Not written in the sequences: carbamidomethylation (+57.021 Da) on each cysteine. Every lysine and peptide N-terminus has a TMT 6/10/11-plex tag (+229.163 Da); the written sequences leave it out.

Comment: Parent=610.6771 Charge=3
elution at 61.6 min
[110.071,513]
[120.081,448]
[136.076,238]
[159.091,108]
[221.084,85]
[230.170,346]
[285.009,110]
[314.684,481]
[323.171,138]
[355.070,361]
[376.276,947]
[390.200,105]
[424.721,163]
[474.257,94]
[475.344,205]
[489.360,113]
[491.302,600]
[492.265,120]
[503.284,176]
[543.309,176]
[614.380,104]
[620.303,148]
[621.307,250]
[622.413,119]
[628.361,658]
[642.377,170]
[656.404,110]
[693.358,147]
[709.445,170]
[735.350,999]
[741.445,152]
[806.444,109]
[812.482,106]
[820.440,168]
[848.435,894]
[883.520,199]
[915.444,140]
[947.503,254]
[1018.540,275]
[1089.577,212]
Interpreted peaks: 376.276 is y1 +K | 491.302 is y2 +D | 628.361 is y3 +H | 314.684 is y3^2 | 741.445 is y4 +I | 812.482 is y5 +A | 883.520 is y6 +A | 492.265 is b2 +DF | 621.307 is b3 +E | 735.350 is b4 +N | 848.435 is b5 +L | 947.503 is b6 +V | 1018.540 is b7 +A | 1089.577 is b8 +A | 474.257 is b2-H2O | 820.440 is a5 | 110.071 is imm(H) | 120.081 is imm(F) | 230.170 is tag ion
Possible identities:
1. DFENLVAAIHDK, secure, 99%
Modified residues: only the fixed ones | Elemental formula: C77[13C]8H134N18[15N]2O24 | Bond coverage: 10 of 11 | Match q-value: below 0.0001 | Measured neutral mass: 1829.009 Da | Order taken from the database: D1-F2

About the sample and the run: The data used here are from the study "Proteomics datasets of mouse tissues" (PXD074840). In terms of species, the sample is from Mus musculus. The sample: strain: C57BL/6N; sex: male and female mixed in TMT set. The digesting enzyme was trypsin. Acquired on Orbitrap Exploris 240 with HCD.